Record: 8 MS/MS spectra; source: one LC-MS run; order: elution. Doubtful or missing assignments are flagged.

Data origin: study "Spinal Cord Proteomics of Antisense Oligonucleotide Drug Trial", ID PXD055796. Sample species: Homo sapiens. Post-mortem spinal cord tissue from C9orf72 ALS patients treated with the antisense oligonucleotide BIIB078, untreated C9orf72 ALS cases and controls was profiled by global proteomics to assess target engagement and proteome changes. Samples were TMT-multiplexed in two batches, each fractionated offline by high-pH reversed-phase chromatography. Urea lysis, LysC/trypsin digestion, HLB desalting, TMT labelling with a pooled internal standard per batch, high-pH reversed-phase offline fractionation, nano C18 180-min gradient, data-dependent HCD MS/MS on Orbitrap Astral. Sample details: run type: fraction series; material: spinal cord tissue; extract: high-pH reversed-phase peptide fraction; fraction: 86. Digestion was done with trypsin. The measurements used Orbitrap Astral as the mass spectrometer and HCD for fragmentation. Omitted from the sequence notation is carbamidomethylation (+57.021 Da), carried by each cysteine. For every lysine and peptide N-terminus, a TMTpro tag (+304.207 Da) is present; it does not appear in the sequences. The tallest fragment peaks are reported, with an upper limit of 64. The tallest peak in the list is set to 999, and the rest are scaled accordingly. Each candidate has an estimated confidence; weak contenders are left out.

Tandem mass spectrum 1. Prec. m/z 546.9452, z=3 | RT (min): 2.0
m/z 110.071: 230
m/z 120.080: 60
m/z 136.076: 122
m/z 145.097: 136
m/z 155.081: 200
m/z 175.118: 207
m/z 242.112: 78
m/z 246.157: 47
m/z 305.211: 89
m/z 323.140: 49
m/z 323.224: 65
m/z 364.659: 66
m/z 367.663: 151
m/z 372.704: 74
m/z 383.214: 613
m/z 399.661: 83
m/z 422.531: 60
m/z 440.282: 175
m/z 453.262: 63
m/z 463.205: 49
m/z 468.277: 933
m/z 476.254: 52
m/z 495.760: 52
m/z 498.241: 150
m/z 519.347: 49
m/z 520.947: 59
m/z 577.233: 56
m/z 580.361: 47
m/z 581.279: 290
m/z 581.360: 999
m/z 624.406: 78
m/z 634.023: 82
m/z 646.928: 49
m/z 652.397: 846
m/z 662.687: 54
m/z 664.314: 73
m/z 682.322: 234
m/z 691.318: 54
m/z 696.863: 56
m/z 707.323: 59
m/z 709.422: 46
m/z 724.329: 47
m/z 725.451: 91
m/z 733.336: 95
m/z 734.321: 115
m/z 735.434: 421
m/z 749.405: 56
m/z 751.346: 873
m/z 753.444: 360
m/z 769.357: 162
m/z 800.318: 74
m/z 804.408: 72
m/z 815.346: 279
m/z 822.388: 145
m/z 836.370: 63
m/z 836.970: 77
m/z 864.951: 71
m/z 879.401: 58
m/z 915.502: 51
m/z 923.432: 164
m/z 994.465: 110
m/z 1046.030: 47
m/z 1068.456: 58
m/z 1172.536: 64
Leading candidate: YLATAST[Dehydrated]M[Oxidation]DHAR (confidence 0.75) / YLATAS[Dehydrated]TM[Oxidation]DHAR (confidence 0.10)
The fragments leave the site open.
Annotated peaks for the leading candidate:
mz,ion
110.07,imm(H)
136.08,imm(Y)
175.12,y1
242.11,int AST[Dehydrated]
246.16,y2
305.21,tag ion
323.14,y5(2+)
364.66,y6(2+)
383.21,y3
399.66,y7-NH3(2+)
440.28,a1
468.28,b1
498.24,y4
581.28,y5-CH4SO
581.36,b2
624.41,a3
652.40,b3
664.31,y6-CH4SO
725.45,a4
735.43,b4-H2O
751.35,y7-CH4SO
753.44,b4
815.35,y7
822.39,y8-CH4SO
923.43,y9-CH4SO
994.47,y10-CH4SO

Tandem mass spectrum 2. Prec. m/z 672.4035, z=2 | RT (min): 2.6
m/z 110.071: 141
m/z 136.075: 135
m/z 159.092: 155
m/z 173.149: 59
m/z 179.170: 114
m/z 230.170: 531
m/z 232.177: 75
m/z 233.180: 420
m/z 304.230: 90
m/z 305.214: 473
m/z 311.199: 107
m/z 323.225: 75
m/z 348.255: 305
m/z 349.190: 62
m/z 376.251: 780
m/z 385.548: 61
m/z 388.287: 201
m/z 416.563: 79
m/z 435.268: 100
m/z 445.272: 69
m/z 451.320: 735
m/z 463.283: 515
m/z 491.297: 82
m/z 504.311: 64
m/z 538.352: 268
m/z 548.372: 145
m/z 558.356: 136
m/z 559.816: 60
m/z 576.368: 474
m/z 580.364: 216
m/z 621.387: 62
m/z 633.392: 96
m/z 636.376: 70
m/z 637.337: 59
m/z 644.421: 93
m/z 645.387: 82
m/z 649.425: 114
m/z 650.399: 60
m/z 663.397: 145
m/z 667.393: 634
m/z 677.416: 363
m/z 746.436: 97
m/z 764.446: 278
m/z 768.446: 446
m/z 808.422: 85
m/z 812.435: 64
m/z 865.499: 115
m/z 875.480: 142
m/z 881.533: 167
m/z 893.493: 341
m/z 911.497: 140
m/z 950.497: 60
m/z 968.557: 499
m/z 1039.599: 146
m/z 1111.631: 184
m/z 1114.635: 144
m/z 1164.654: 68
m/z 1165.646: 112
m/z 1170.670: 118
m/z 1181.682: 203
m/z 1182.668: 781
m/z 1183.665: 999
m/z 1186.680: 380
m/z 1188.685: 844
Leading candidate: ASLTSEK (confidence 0.99)
Calculated mass: 1342.7953 Da | Bonds covered: 6 of 6 | Order taken from the database: none
Annotated peaks:
mz,ion
305.21,tag ion
348.26,a1
376.25,b1
445.27,b2-H2O
451.32,y1
463.28,b2
548.37,a3
558.36,b3-H2O
576.37,b3
580.36,y2
649.43,a4
663.40,precursor-H2O(2+)
667.39,y3
677.42,b4
746.44,b5-H2O
764.45,b5
768.45,y4
865.50,a6
875.48,b6-H2O
881.53,y5
893.49,b6
968.56,y6

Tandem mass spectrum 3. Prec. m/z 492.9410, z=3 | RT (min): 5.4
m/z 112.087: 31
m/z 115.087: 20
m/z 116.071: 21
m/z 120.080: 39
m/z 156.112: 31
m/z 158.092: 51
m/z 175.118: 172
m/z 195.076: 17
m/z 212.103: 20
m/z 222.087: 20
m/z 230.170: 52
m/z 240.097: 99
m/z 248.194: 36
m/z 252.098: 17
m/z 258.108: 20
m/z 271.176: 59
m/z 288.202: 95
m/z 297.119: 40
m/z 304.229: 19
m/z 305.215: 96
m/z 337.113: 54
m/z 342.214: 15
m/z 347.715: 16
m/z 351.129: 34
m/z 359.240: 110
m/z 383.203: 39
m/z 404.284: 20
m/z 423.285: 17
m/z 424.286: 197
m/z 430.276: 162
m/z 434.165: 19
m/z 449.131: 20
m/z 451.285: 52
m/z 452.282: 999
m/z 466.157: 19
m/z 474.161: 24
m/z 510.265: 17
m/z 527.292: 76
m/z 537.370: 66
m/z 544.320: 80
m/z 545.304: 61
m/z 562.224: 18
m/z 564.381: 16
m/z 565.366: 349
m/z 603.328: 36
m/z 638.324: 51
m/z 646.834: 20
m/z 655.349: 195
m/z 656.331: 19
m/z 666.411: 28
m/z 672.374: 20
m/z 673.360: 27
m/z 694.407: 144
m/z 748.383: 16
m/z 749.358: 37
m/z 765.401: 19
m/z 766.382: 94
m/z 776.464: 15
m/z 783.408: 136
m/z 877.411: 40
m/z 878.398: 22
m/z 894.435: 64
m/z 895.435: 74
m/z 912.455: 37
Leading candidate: FLEQQN[Ammonia-loss]AALR (confidence 0.40) / FLEQQ[Ammonia-loss]NAALR (confidence 0.25) / FLEQ[Ammonia-loss]QNAALR (confidence 0.05)
The fragments leave the site open.
Annotated peaks for the leading candidate:
mz,ion
112.09,imm(R-NH3)
120.08,imm(F)
158.09,y1-NH3
175.12,y1
240.10,int N[Ammonia-loss]AA
258.11,int EQ
271.18,y2-NH3
288.20,y2
297.12,int QN[Ammonia-loss]A
305.22,tag ion
342.21,y3-NH3
359.24,y3
424.29,a1
430.28,y4
452.28,b1
510.27,y5-NH3
527.29,y5
537.37,a2
565.37,b2
638.32,y6-NH3
655.35,y6
666.41,a3
694.41,b3
766.38,y7-NH3
783.41,y7
894.44,y8-H2O
912.46,y8

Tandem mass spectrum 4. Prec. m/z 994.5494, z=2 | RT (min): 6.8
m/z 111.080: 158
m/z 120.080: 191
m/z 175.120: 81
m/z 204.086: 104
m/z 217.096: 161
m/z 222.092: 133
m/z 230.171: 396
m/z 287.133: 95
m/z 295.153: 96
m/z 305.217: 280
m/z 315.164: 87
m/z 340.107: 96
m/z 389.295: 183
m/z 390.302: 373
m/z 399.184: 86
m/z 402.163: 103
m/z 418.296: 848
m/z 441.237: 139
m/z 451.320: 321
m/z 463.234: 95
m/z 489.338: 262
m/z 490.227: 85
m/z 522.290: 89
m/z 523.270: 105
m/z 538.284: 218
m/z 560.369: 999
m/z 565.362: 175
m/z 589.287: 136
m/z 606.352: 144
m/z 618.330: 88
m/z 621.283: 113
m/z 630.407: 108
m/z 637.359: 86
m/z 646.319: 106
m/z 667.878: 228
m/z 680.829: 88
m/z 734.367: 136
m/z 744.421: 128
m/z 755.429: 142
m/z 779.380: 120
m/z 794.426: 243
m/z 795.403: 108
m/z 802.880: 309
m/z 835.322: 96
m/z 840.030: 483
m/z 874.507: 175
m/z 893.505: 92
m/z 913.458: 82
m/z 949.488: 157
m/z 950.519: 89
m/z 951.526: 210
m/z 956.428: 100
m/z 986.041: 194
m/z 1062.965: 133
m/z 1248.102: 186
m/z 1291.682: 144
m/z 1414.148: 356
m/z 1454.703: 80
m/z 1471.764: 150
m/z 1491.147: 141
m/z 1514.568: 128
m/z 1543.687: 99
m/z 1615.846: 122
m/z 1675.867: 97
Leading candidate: LAAVTYN[Deamidated]GVDNNK (confidence 0.90)
Calculated mass: 1987.0872 Da | Bonds covered: 8 of 12 | Order taken from the database: V4-N7, D10-N11
Annotated peaks:
mz,ion
390.30,a1
418.30,b1
451.32,y1
489.34,b2
560.37,b3
565.36,y2
794.43,y4
893.51,y5
950.52,y6
986.04,precursor-NH3(2+)
1291.68,b10-H2O

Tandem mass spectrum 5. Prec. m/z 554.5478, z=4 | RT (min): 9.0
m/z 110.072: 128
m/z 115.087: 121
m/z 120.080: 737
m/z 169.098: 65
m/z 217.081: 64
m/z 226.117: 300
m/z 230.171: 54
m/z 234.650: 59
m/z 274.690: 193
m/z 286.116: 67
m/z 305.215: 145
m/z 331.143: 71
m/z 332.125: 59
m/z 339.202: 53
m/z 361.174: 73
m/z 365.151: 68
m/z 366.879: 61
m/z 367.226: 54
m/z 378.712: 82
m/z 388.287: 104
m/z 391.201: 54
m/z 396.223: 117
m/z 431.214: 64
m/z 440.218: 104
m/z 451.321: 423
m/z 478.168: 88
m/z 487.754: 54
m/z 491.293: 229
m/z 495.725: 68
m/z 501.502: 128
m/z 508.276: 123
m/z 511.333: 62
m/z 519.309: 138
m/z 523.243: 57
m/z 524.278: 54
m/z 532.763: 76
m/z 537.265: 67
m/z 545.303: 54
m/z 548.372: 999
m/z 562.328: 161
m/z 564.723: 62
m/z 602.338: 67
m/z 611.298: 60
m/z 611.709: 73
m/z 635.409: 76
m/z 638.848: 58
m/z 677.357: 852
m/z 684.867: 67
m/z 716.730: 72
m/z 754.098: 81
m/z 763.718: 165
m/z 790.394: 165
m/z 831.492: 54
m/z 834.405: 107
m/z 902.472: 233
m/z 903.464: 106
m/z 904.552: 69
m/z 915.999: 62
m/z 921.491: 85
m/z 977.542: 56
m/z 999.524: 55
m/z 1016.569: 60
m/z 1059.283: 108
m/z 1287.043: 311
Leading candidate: WADPQISESNFSPK isolated at M+1 (confidence 0.99)
Calculated mass: 2213.1614 Da | Bonds covered: 7 of 13 | Order taken from the database: P4-Q5, I6-F11
Annotated peaks:
mz,ion
120.08,imm(F)
217.08,int SE
226.12,int PQ
274.69,y2(2+)
305.22,tag ion
339.20,int PQI
451.32,y1
491.29,b1
548.37,y2
562.33,b2
635.41,y3
677.36,b3
902.47,b5

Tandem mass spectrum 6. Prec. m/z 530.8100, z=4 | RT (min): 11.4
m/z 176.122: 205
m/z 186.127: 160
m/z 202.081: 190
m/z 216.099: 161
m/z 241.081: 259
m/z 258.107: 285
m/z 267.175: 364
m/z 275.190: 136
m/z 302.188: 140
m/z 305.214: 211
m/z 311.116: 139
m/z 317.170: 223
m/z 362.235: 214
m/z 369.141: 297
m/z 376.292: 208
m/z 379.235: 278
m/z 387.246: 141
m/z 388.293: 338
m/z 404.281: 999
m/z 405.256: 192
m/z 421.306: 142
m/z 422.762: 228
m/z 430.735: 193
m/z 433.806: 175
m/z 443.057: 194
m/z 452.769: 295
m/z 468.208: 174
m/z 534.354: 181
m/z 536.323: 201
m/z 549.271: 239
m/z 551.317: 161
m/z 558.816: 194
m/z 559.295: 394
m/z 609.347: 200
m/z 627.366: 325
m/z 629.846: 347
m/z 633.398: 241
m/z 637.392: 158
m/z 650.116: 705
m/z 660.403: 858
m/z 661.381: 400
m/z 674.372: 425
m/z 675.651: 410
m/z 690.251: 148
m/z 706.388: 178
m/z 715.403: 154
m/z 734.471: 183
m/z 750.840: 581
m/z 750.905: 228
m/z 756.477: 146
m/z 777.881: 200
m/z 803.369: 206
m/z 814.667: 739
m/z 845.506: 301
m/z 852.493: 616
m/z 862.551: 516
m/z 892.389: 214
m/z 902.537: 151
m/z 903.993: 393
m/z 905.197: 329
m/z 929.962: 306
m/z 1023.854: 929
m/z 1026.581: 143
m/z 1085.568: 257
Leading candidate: VQQLEEQVQSLT[Dehydrated]K (confidence 0.80) / VQQLEEQVQS[Dehydrated]LTK (confidence 0.10)
The fragments leave the site open.
Annotated peaks for the leading candidate:
mz,ion
305.21,tag ion
404.28,b1
422.76,y5-H2O(2+)
534.35,y2
536.32,y7-H2O(2+)
660.40,b3
674.37,y9(2+)
734.47,y4
845.51,y5-NH3

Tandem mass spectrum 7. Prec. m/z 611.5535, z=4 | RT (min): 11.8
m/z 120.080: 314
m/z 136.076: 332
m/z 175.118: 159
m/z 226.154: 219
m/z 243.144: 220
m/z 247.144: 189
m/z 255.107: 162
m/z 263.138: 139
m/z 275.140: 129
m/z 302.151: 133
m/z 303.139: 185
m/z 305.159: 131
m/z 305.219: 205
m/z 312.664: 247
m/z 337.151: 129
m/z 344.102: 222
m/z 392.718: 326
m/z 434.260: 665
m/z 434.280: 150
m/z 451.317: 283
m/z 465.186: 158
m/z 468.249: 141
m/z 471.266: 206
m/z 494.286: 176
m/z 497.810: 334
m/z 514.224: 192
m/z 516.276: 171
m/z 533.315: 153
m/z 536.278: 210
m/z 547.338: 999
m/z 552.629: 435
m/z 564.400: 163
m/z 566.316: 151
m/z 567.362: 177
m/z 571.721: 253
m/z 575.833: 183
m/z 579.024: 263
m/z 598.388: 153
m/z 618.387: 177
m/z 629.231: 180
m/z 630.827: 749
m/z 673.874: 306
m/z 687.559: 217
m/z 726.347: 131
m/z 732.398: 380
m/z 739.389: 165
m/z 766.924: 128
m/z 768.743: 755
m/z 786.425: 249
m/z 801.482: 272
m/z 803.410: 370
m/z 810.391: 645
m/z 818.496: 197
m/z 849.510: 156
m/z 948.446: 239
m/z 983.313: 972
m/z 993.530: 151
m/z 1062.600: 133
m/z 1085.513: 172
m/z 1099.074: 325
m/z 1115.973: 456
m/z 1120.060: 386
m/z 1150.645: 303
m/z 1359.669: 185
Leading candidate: EIPGVCENGVCINMVGSFR isolated at M+1 (confidence 0.35)
Annotated peaks:
mz,ion
120.08,imm(F)
175.12,y1
305.16,y2-NH3
434.26,b1
547.34,b2
810.39,y7
948.45,y17(2+)
1359.67,b10

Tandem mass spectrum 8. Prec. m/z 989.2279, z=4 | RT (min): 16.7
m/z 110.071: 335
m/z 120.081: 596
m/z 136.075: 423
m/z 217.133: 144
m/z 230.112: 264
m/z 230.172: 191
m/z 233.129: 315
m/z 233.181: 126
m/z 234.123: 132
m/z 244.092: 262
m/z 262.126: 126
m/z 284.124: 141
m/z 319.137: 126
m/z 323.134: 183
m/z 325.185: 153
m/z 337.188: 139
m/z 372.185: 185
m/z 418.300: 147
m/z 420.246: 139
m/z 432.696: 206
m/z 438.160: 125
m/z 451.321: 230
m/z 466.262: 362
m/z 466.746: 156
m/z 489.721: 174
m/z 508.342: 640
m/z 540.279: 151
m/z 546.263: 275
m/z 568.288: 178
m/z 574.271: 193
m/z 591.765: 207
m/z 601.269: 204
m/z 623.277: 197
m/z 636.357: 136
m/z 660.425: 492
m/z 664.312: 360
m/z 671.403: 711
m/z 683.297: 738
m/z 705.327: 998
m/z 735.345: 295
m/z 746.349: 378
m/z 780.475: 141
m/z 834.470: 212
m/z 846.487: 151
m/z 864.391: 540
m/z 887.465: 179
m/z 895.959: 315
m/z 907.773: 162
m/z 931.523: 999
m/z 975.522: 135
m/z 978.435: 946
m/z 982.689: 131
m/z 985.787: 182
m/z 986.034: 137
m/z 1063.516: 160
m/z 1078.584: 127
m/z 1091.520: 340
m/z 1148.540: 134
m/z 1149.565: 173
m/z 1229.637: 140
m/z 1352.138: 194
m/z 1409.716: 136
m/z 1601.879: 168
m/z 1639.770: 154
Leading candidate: DEDAENLGNFVMFPAN[Deamidated]GNIDLMYFPYYGK (confidence 0.70) / DEDAENLGNFVMFPANGN[Deamidated]IDLMYFPYYGK (confidence 0.15)
Annotated peaks for the leading candidate:
mz,ion
120.08,imm(F)
136.08,imm(Y)
244.09,int EN
284.12,int PAN[Deamidated]
420.25,b1
451.32,y1
466.26,y5(2+)
508.34,y2
664.31,b3
671.40,y3
735.35,b4
834.47,y4
864.39,b5
931.52,y5
978.44,b6
1078.58,y6
1091.52,b7
1148.54,b8
1149.57,y17-NH3(2+)
1639.77,b12